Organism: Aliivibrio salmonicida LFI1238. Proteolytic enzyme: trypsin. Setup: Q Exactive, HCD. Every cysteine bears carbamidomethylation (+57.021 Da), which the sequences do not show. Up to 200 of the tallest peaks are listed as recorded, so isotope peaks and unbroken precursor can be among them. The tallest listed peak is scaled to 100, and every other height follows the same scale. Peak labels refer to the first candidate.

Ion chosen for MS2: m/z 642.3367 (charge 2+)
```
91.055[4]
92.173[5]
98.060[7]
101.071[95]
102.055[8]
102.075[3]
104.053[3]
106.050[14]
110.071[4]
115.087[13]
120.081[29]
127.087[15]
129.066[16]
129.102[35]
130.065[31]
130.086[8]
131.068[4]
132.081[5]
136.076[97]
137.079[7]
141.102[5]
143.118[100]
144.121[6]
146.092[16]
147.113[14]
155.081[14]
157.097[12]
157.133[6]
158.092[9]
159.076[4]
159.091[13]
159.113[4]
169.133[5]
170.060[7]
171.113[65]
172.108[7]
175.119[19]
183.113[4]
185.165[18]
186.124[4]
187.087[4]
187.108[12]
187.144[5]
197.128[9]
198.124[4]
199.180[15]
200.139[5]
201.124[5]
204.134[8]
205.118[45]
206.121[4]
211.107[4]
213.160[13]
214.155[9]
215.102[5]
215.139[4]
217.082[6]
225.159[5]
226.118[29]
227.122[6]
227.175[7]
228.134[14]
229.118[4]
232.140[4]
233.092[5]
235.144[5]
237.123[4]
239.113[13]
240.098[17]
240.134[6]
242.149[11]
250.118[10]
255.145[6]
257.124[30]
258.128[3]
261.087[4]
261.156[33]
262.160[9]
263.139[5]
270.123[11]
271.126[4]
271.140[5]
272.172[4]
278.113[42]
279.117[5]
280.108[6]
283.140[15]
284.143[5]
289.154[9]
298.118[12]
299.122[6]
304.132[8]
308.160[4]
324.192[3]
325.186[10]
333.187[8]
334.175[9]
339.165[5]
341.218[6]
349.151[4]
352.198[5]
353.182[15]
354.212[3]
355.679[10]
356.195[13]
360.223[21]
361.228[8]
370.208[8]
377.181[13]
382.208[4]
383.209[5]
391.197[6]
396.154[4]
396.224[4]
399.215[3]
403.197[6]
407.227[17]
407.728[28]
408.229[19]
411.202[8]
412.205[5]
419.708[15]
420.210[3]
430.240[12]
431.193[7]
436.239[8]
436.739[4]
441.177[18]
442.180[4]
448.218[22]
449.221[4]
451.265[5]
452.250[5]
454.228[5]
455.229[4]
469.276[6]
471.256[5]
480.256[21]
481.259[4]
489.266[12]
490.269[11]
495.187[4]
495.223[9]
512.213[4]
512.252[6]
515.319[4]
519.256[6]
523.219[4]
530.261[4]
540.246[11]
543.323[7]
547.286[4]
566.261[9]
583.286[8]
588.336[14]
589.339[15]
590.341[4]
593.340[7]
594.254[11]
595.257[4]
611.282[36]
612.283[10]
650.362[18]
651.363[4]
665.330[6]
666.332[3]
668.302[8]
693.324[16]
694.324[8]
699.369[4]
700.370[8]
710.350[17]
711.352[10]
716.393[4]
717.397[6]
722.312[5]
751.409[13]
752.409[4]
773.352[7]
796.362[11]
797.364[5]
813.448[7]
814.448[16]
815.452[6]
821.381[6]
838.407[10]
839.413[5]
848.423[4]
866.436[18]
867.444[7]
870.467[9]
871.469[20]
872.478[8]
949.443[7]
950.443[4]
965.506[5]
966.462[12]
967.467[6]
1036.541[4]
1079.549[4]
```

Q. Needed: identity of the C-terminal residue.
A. Serine (S)

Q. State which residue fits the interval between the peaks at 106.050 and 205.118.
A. The match is valine (V): gap 99.068, residue mass 99.068.

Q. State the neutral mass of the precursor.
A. The expression (m/z − 1.00728) × 2 evaluates to 1282.659 Da.

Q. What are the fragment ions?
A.
m/z 106.050: y1
m/z 205.118: y2
m/z 171.113: b2
m/z 334.175: b3
m/z 448.218: b4
m/z 611.282: b5
m/z 710.350: b6
m/z 838.407: b7
m/z 966.462: b8
m/z 1079.549: b9
m/z 187.108: y2-H2O
m/z 431.193: b4-NH3
m/z 594.254: b5-NH3
m/z 693.324: b6-NH3
m/z 821.381: b7-NH3
m/z 949.443: b8-NH3
m/z 143.118: a2
m/z 583.286: a5
m/z 341.218: int QLV
m/z 356.195: int VQQ
m/z 370.208: int QQL
m/z 377.181: int VYN
m/z 391.197: int YVQ
m/z 441.177: int YNY
m/z 469.276: int VQQL
m/z 519.256: int YVQQ
m/z 540.246: int VYNY
m/z 101.071: immonium Q
m/z 136.076: immonium Y
m/z 102.075: immonium Q isotope
m/z 137.079: immonium Y isotope
m/z 144.121: a2 isotope
m/z 206.121: y2 isotope
m/z 442.180: int YNY isotope
m/z 449.221: b4 isotope
m/z 595.257: b5-NH3 isotope
m/z 612.283: b5 isotope
m/z 694.324: b6-NH3 isotope
m/z 711.352: b6 isotope
m/z 839.413: b7 isotope
m/z 950.443: b8-NH3 isotope
m/z 967.467: b8 isotope

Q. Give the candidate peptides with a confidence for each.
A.
1. AVYNYVQQLVS (prob. 99%)
Another precursor seems to contribute: GVM(ox)TELGSVAVDTGIFTGR, charge 3, m/z 642.66; its peaks: b2 157.097, y1 175.119, y2 232.140, b3 304.132, y3 333.187, y4 480.256, y5 593.340, y6 650.362, y7 751.409, y8 866.436, y9 965.506, y10 1036.541